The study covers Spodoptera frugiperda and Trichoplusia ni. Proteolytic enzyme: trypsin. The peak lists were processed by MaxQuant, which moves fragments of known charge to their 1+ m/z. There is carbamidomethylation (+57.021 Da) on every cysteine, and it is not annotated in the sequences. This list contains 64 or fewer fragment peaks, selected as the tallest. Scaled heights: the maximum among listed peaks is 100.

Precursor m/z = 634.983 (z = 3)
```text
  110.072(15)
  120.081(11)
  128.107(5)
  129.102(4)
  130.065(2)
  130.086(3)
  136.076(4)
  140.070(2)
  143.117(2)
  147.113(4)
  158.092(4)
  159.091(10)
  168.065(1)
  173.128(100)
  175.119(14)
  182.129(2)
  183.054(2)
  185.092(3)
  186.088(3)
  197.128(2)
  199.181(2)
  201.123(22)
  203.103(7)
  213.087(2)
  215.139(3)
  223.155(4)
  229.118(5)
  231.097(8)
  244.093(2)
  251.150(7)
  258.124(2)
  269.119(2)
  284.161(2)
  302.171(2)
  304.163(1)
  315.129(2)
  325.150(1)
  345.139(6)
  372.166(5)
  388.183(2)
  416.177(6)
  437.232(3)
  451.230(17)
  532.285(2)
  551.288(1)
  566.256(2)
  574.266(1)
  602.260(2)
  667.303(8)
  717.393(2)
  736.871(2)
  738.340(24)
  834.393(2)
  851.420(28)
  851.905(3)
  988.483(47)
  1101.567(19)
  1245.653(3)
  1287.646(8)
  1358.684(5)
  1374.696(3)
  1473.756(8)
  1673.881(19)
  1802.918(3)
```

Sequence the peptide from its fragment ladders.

The precursor at m/z 634.983, charge 3+, has a neutral mass of 1901.927 Da.

Starting from water plus a proton (19.018), the y series reads from the C-terminus:
y1 175.119: +156.101 = R
y2 304.163: +129.044 = E
y3 451.230: +147.067 = F
y4 566.256: +115.026 = D
y5 667.303: +101.047 = T
y6 738.340: +71.037 = A
y7 851.420: +113.080 = L/I
y8 988.483: +137.063 = H
y9 1101.567: +113.084 = L/I
y10 1287.646: +186.079 = W
y11 1358.684: +71.038 = A
MH+ - last y ion: 544.25 = a gap that this step does not resolve

b ions read from the N-terminal end; the starting point is a proton (1.007):
b2 201.123: +200.116 = a gap that could be L/I + S, or T + V
b3 302.171: +101.048 = T

From b 302.171, y 1358.684 and the neutral mass: 243.09 = a gap that could be D + Q, or E + N, or G + W

That gives (200.116 Da)T(243.09 Da)AWLHLATDFER; these steps do not settle the rest. L is written for L/I.

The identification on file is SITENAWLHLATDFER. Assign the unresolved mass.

200.116 = SI (calculated 200.116)
243.09 = EN (calculated 243.086)
Total: 1901.927 Da calculated, 1901.927 Da from the precursor.

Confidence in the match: near certain, 99%
Assigned peaks: 175.119 = y1, 304.163 = y2, 451.230 = y3, 566.256 = y4, 667.303 = y5, 738.340 = y6, 851.420 = y7, 988.483 = y8, 1101.567 = y9, 551.288 = y9^2+, 1287.646 = y10, 1358.684 = y11, 736.871 = y12^2+, 851.905 = y14^2+, 201.123 = b2, 302.171 = b3, 158.092 = y1-17, 325.150 = y5-18^2+, 834.393 = y7-17, 284.161 = b3-18, 173.128 = a2, 186.088 = int. NA, 197.128 = int. IT-18, 203.103 = int. TE-28, 213.087 = int. TE-18, 215.139 = int. IT, 223.155 = int. LH-28, 231.097 = int. TE, 244.093 = int. EN, 251.150 = int. LH, 258.124 = int. AW, 315.129 = int. ENA, 345.139 = int. TEN, 372.166 = int. NAW, 416.177 = int. TENA, 437.232 = int. WLH, 110.072 = imm(H), 120.081 = imm(F), 159.091 = imm(W)